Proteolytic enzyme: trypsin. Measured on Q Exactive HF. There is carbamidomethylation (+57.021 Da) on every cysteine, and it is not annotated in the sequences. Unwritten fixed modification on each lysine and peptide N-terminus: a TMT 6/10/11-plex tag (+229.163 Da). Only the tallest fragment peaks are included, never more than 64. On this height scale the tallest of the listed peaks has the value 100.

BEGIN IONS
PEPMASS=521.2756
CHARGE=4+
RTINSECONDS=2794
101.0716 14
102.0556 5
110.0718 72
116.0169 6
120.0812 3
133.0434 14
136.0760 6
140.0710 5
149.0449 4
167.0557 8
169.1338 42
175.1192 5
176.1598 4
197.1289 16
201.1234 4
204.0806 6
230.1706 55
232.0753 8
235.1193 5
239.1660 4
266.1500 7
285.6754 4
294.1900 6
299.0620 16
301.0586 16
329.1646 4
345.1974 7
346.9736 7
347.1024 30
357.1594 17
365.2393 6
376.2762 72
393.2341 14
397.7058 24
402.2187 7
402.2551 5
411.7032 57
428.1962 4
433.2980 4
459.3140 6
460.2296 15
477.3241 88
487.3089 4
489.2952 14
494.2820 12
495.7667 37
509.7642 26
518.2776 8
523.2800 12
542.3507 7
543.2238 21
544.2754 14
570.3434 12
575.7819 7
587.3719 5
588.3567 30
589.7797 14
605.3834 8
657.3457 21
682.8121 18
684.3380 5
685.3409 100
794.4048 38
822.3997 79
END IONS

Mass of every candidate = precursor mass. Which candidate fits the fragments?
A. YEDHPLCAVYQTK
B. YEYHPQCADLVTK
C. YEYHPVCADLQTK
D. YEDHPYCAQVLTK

Best fit: C

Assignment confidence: 0.99
What each peak is: y1 376.2762, y2 477.3241, y2++ 239.1660, y3 605.3834, b1 393.2341, b3 685.3409, b4 822.3997, b4++ 411.7032, b5++ 460.2296, b6++ 509.7642, b7++ 589.7797, b9++ 682.8121, y2-H2O 459.3140, y3-H2O 587.3719, y3-NH3 588.3567, y3-H2O++ 294.1900, a1 365.2393, a2 494.2820, a3 657.3457, a4 794.4048, internal PV-CO 169.1338, internal PV 197.1289, internal CA-CO 204.0806, internal CA 232.0753, internal HP 235.1193, internal CAD 347.1024, internal PVC 357.1594, internal PVCA 428.1962, internal PVCAD 543.2238, imm. Q 101.0716, imm. E 102.0556, imm. H 110.0718, imm. C(cam) 133.0434, imm. Y 136.0760, intact tag 230.1706